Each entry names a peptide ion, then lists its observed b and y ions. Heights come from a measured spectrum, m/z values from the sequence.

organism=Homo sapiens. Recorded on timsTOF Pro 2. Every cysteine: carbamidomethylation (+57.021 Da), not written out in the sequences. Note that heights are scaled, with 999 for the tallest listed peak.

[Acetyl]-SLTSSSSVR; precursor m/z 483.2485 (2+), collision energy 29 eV
243.134 <133> [b2]
344.182 <40> [b3]
361.219 <114> [y3]
448.251 <93> [y4]
535.283 <312> [y5]
605.278 <116> [b6]
622.315 <565> [y6]
692.310 <91> [b7]
723.363 <999> [y7]
836.447 <160> [y8]

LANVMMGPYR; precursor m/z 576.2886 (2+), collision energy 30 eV
299.171 <147> [b3]
398.240 <193> [b4]
435.235 <83> [y3]
492.257 <558> [y4]
529.280 <127> [b5]
623.297 <426> [y5]
660.321 <237> [b6]
717.342 <36> [b7]
754.337 <999> [y6]
853.406 <281> [y7]
967.449 <473> [y8]
977.458 <53> [b9]
1038.486 <153> [y9]

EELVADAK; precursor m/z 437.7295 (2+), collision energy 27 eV
218.150 <304> [y2]
259.092 <104> [b2]
333.177 <178> [y3]
372.177 <17> [b3]
404.214 <556> [y4]
471.245 <69> [b4]
503.282 <999> [y5]
616.366 <489> [y6]
728.346 <108> [b7]
745.409 <259> [y7]